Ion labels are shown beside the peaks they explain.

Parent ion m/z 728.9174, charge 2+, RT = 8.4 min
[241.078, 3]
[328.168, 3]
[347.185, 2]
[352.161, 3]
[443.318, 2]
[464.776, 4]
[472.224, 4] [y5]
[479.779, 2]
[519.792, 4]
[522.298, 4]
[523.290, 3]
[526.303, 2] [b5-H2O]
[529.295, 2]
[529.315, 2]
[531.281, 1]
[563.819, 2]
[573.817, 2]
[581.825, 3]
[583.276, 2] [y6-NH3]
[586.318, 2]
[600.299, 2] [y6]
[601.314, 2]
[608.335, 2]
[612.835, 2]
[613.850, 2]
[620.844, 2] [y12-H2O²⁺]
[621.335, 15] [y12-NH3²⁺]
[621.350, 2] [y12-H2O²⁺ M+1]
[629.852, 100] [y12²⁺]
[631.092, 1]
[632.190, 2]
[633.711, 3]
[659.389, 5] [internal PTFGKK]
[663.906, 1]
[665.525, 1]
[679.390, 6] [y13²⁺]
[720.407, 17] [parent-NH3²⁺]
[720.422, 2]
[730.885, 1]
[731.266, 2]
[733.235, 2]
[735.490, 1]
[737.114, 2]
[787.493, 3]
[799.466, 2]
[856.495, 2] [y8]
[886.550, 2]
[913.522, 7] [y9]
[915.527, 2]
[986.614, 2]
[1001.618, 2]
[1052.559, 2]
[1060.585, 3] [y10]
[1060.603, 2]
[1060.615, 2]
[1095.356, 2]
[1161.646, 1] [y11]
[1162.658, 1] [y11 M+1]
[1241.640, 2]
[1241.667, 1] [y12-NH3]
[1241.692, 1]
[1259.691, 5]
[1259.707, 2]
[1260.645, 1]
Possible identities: {"VVPTFGKKKGPNAN": 0.99}
Molecular formula: C66H109N19O18 | Error: +0.3 ppm | Share of listed intensity explained: 63% | Bonds covered: 8 of 13 | From protein: Ubiquitin-like FUBI-ribosomal protein eS30 fusion protein (Fau, P62862) | Protein positions: 119-132 | Neutral mass: 1455.820 Da | Order not fixed by the main ion series: G10-N14

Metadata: Sample organism: Mus musculus. The sample: material: liver; extract: endogenous peptide extract. No protease was used to prepare these peptides. The peptides were measured on timsTOF HT.